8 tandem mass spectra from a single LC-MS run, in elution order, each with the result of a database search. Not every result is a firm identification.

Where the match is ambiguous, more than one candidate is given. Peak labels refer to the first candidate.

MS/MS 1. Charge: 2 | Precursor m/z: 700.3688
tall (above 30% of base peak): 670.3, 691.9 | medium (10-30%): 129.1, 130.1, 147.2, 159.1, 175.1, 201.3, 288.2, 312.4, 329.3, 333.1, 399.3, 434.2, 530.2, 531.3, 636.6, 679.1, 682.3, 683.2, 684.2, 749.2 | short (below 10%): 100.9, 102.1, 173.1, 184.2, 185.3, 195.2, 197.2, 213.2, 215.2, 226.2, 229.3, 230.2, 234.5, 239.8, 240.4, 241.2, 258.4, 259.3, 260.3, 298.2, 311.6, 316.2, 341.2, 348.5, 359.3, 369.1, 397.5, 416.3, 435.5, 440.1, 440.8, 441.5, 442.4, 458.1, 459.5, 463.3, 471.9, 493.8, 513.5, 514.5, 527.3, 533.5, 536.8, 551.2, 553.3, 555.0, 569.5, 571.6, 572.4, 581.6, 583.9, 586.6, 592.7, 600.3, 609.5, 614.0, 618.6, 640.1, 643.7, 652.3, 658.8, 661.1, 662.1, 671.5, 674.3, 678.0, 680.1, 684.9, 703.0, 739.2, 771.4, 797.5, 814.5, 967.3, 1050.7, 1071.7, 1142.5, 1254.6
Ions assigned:
175.1 → y(1)
288.2 → y(2)
416.3 → y(3)
530.2 → y(4)
814.5 → y(6)
636.6 → y(10)++
329.3 → b(3)
399.3 → y(3)-NH3
797.5 → y(6)-NH3
682.3 → b(6)-NH3
230.2 → a(2)
Proposed peptides:
1. QEAEQLK(+43.01)NQIR	fairly high, 90%
Intensity explained: 16%; Protein match: Guanine nucleotide-binding protein G(I)/G(S)/G(T) subunit beta-1 (Gnb1, P62874); Species: Mus musculus

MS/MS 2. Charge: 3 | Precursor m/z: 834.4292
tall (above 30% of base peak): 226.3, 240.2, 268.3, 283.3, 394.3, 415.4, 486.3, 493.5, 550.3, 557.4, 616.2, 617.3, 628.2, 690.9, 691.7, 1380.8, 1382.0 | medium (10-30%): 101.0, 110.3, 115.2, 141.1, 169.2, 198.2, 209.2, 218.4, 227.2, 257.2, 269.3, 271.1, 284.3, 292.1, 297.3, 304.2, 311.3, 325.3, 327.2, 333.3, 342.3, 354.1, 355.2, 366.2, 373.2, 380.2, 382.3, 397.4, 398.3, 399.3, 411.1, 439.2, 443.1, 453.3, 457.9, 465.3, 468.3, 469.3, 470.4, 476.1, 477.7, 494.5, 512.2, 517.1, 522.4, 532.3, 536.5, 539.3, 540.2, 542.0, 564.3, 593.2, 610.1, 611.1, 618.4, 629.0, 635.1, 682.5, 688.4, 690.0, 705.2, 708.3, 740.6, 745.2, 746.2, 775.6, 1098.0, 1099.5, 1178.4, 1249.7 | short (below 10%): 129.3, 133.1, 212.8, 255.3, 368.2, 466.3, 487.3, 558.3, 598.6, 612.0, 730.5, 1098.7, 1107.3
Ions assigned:
355.2 → y(3)
688.4 → y(6)
1098.7 → y(10)
1380.8 → y(13)
690.9 → y(13)++
740.6 → y(14)++
550.3 → y(16)+++
415.4 → b(4)
486.3 → b(5)
557.4 → b(6)
628.2 → b(7)
141.1 → b(2)-H2O
397.4 → b(4)-H2O
468.3 → b(5)-H2O
539.3 → b(6)-H2O
110.3 → immonium H
487.3 → b(5) M+1
558.3 → b(6) M+1
Proposed peptides:
1. ASQQAAAPQPAVPGQPQQGSFVAHK as its M+1 isotope	medium, 80%
2. something else	very low, 20%

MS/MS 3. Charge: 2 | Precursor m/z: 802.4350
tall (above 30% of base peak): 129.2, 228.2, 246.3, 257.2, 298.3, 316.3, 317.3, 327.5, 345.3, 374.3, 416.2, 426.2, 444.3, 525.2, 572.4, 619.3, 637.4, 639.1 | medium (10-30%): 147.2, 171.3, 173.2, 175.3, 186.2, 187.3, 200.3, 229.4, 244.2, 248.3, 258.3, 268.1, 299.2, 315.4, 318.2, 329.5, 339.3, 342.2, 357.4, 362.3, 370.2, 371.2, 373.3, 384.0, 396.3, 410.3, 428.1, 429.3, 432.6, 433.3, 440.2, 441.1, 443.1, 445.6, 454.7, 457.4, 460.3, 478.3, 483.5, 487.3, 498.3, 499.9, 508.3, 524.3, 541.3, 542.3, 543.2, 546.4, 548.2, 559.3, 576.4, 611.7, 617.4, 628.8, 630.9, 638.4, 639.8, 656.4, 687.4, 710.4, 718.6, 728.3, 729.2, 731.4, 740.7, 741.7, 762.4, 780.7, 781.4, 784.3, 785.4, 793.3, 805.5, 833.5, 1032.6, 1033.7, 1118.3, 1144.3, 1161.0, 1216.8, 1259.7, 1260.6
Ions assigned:
147.2 → y(1)
248.3 → y(2)
548.2 → y(4)
619.3 → y(5)
718.6 → y(6)
805.5 → y(7)
1032.6 → y(10)
1259.7 → y(12)
246.3 → b(3)
345.3 → b(4)
444.3 → b(5)
572.4 → b(6)
728.3 → b(8)
129.2 → y(1)-H2O
171.3 → b(2)-H2O
228.2 → b(3)-H2O
426.2 → b(5)-H2O
710.4 → b(8)-H2O
781.4 → b(9)-H2O
317.3 → a(4)
1033.7 → y(10) M+1
Proposed peptides:
1. TSGVVQGVASVAEK(+43.01)TK	fairly high, 90%
Intensity explained: 33%; Protein match: Beta-synuclein (Sncb, Q91ZZ3); Species: Mus musculus

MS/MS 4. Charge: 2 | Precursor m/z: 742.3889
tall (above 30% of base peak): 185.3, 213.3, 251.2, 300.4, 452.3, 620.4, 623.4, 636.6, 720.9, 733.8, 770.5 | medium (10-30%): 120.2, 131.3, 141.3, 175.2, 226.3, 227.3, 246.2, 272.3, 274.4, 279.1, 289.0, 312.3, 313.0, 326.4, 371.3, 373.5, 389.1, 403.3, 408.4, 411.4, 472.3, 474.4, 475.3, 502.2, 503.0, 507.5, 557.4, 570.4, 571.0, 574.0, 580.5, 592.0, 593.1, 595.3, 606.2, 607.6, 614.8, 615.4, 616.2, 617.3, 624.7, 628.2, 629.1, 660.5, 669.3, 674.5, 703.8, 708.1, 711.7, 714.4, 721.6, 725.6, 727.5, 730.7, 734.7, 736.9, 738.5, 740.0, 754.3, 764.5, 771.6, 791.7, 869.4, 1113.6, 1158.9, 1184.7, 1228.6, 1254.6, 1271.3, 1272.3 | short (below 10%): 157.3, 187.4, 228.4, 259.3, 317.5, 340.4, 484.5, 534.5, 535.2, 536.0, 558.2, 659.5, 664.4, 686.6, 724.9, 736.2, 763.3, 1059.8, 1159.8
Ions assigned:
175.2 → y(1)
289.0 → y(2)
452.3 → y(3)
623.4 → y(4)
770.5 → y(5)
869.4 → y(6)
636.6 → y(9)++
213.3 → b(2)
326.4 → b(3)
615.4 → b(5)
714.4 → b(6)
185.3 → a(2)
733.8 → p-H2O++
120.2 → immonium F
771.6 → y(5) M+1
Proposed peptides:
1. LVLC(+57.02)EVFK(+43.01)YNR	fairly high, 90%
Intensity explained: 31%

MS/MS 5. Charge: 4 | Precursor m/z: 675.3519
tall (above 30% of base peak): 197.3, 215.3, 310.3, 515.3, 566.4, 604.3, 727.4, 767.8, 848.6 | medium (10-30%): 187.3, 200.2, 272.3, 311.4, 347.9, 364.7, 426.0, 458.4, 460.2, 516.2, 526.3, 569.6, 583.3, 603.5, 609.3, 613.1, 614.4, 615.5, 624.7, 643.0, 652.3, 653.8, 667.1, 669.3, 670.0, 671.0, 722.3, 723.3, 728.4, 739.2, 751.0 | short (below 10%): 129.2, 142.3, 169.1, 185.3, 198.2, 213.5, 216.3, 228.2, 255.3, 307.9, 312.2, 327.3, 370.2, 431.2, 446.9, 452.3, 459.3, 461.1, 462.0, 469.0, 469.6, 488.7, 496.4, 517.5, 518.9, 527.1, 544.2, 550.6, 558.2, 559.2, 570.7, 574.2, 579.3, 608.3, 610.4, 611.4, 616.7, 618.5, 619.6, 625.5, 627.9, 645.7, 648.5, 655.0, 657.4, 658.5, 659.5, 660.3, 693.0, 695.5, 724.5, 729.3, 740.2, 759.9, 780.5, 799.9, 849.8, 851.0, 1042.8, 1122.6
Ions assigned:
458.4 → y(3)
515.3 → y(4)
614.4 → y(5)
727.4 → y(6)
767.8 → y(14)++
496.4 → b(5)
609.3 → b(6)
722.3 → b(7)
426.0 → b(8)++
469.6 → b(9)++
526.3 → b(11)++
272.3 → y(2) or b(3)
671.0 → p-H2O++++
459.3 → y(3) M+1
516.2 → y(4) M+1
610.4 → b(6) M+1
615.5 → y(5) M+1
723.3 → b(7) M+1
728.4 → y(6) M+1
Proposed peptides:
1. DGVSHLIQSGGLGGLQHN(+0.98)TVLVGWPR	low, 50%
2. DGVSHLIQSGGLGGLQ(+0.98)HNTVLVGWPR	very low, 15%
3. DGVSHLIQSGGLGGLQHNTVLVGWPR as its M+1 isotope	very low, 15%
4. DGVSHLIQ(+0.98)SGGLGGLQHNTVLVGWPR	very low, 10%
Protein match: Solute carrier family 12 member 5 (Slc12a5, Q91V14); Species: Mus musculus

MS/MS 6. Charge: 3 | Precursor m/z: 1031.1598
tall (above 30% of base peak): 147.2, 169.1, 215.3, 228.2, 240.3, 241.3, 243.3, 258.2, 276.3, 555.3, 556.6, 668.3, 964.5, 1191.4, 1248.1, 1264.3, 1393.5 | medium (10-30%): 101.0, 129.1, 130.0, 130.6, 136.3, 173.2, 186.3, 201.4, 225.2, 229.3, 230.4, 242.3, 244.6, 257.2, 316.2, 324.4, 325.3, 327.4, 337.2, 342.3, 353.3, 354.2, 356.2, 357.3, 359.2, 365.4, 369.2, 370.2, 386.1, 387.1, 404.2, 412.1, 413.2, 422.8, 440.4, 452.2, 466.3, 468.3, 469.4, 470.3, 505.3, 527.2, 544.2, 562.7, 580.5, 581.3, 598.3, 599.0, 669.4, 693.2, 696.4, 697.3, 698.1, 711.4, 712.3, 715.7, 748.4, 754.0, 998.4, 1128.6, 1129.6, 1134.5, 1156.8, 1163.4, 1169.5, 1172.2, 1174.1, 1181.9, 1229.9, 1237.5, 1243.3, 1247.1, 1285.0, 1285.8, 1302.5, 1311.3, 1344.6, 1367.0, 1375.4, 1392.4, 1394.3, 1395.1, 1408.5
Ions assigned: -
Proposed peptides: no peptide assigned

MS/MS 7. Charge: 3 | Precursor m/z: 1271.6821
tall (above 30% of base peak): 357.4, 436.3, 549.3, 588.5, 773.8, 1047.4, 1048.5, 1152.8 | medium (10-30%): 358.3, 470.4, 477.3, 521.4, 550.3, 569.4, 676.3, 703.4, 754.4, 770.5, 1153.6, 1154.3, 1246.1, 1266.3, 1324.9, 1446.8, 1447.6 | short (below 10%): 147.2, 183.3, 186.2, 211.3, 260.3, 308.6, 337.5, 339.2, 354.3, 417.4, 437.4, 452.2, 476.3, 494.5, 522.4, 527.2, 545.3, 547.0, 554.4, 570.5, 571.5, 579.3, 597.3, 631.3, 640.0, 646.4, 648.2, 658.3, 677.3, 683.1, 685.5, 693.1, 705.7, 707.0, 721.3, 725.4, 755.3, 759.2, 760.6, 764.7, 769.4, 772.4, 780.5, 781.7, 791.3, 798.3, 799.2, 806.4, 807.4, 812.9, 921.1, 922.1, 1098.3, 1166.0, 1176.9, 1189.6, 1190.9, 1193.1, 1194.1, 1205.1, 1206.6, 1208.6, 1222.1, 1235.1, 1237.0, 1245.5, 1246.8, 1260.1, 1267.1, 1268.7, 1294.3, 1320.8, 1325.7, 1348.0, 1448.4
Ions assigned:
147.2 → y(1)
357.4 → y(3)
470.4 → y(4)
569.4 → y(5)
769.4 → y(7)
1320.8 → y(12)
773.8 → y(14)++
1047.4 → y(19)++
1152.8 → y(21)++
1246.1 → y(23)++
1324.9 → y(25)++
1446.8 → y(27)++
579.3 → b(6)
806.4 → b(8)
339.2 → y(3)-H2O
676.3 → b(7)-NH3
358.3 → y(3) M+1
677.3 → b(7)-NH3 M+1
Proposed peptides:
1. LSSSFGNLDPFGTGQ(+0.98)PLPPLQIPQQSAQHSIVLPLK	low, 45%
2. LSSSFGNLDPFGTGQPLPPLQIPQ(+0.98)QSAQHSIVLPLK	very low, 20%
3. LSSSFGNLDPFGTGQPLPPLQIPQQSAQ(+0.98)HSIVLPLK	very low, 10%
4. LSSSFGNLDPFGTGQPLPPLQIPQQSAQHSIVLPLK as its M+1 isotope	very low, 10%
5. something else	very low, 15%

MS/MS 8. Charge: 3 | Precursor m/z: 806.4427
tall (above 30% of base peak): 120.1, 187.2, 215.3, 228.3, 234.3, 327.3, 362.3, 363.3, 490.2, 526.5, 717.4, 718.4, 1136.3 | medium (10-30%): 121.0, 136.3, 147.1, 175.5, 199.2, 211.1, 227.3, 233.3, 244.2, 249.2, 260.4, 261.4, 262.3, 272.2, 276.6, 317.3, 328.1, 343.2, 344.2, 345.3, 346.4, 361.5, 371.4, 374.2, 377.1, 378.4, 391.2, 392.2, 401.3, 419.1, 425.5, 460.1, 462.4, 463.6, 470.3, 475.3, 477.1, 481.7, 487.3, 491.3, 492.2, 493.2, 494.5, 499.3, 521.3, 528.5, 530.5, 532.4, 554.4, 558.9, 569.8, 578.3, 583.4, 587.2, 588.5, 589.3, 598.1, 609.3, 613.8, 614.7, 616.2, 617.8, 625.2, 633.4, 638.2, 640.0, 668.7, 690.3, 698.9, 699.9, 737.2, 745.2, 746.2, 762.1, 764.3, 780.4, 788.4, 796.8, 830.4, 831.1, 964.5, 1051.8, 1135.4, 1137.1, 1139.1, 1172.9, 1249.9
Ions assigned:
147.1 → y(1)
187.2 → y(3)++
589.3 → y(5)
717.4 → y(6)
830.4 → y(7)
1172.9 → y(10)
228.3 → b(2)
327.3 → b(3)
490.2 → b(4)
587.2 → b(5)
136.3 → immonium Y
491.3 → b(4) M+1
Proposed peptides:
1. VQVYPPVGAM(+15.99)SVLTQLQESLLK as its M+1 isotope	fairly high, 90%
Intensity explained: 21%; Protein match: S-arrestin (Sag, P20443); Species: Mus musculus

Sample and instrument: Derived from Mus musculus. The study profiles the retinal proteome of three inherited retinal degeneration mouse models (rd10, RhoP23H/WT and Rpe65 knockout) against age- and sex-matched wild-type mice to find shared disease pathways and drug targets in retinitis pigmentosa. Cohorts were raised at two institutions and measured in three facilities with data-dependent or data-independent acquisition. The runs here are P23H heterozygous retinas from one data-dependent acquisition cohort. Conditions of this sample: material: retina; genotype: RhoP23H/WT heterozygous; health: retinitis pigmentosa model (autosomal dominant). Digestion of the proteins employed trypsin. The instrument in this experiment was Orbitrap Fusion Lumos; ions were fragmented by HCD. Fragment tolerance: 0.5 m/z.